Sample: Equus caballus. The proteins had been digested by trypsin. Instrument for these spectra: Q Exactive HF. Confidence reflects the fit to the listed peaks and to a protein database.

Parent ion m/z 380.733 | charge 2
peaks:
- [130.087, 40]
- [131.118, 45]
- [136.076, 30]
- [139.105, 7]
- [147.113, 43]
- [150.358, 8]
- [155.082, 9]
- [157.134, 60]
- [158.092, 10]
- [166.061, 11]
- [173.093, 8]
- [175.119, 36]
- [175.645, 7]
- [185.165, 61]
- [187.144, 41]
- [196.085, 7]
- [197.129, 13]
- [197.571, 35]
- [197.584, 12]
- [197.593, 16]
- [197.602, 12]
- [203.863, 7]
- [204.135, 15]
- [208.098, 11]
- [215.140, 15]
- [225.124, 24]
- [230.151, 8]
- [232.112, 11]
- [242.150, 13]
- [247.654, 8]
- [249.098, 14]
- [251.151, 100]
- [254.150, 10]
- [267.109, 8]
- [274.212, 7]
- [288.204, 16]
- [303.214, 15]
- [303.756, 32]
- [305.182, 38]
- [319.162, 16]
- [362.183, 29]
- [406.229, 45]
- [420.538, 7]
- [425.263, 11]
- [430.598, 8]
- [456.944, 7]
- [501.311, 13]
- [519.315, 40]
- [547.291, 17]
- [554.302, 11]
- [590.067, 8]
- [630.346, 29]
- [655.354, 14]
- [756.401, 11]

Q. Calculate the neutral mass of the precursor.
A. First m/z − 1.00728, then × 2: 759.451 Da.

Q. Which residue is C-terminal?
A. K (lysine).

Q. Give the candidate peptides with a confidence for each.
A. LQLTGTK (prob. 95%)

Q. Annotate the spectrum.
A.
ion	m/z
y1-17	130.087
y1	147.113
b2-17	225.124
y2-18	230.151
b2	242.150
y3	305.182
y4	406.229
y5	519.315
y6-17	630.346

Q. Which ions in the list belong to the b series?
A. b2.

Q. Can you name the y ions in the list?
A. y1, y3, y4 and y5.

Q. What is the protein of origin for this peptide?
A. Aldehyde oxidase 1 (LOC100146833, F7CE68), residues 93 to 99; the same sequence is also encoded elsewhere (other genes: 5).

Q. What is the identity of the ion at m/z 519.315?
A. The peak at m/z 519.315 is assigned to y5, which represents the last 5 residues (LTGTK), charge 1+.